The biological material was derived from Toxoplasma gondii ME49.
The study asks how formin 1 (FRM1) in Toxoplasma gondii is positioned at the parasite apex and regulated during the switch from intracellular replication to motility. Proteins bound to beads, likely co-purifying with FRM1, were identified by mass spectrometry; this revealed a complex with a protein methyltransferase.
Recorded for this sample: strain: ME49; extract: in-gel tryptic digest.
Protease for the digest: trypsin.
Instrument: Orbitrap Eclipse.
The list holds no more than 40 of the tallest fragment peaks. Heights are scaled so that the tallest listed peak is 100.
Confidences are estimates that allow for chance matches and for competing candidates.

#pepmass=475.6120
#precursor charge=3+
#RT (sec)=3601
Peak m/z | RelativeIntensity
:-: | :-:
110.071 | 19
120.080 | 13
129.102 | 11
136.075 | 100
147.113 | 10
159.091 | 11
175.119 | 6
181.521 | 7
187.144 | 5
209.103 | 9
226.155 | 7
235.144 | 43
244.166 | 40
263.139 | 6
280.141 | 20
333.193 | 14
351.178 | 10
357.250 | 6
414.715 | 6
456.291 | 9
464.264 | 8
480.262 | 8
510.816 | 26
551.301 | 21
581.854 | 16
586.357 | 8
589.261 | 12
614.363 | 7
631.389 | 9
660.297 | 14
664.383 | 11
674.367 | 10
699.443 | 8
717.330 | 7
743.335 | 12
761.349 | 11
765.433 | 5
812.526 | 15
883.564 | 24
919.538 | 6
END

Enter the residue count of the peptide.
Peptide length = 13 residues.

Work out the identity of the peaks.
147.113	y1 +K
244.166	y2 +P
357.250	y3 +L
586.357	y5 +TQ
699.443	y6 +L
812.526	y7 +L
883.564	y8 +A
510.816	y9++ +H
581.854	y11++ +AA
631.389	y12++ +V
263.139	b2 +YV
129.102	y1-H2O
226.155	y2-H2O
235.144	a2
209.103	int AH
280.141	int AAH
351.178	int AAHA
110.071	imm H
136.075	imm Y

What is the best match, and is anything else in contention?
YVAAHALLTQLPK
Confidence: 0.99

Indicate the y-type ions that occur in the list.
y1, y2, y3, y5, y6, y7, y8, y9, y11 and y12.